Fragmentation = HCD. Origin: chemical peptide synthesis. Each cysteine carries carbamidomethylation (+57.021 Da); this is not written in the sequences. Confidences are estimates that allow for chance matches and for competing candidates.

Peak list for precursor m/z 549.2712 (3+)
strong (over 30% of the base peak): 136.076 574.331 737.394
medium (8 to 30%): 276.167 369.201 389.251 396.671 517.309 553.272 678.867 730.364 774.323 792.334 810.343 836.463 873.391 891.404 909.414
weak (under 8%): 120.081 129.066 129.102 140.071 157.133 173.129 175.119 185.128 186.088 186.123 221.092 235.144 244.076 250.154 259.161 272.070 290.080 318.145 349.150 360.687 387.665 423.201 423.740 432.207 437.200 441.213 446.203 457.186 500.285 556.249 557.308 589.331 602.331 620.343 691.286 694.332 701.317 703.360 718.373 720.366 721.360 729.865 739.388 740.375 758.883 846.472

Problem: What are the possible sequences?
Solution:
1. ECGKSFTVYGQLTR - 99%

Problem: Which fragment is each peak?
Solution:
574.331,y5
737.394,y6
136.076,immonium Y
369.201,y6++
517.309,y4
389.251,y3
792.334,b7-H2O
891.404,b8-H2O
909.414,b8
836.463,y7
396.671,b7-H2O++
810.343,b7
276.167,y2
678.867,y12++
691.286,b6-H2O
175.119,y1
446.203,b8-H2O++
557.308,y5-NH3
272.070,b2-H2O
120.081,immonium F
360.687,y6-NH3++
349.150,int. YGQ
720.366,y6-NH3
221.092,int. YG
290.080,b2
186.123,y3-H2O++
457.186,b4-H2O
758.883,y13++
500.285,y4-NH3
556.249,b10-H2O++
259.161,y4++
186.088,int. GQ
250.154,y4-H2O++

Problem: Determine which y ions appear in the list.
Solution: y1, y2, y3, y4, y5, y6, y7, y12 and y13.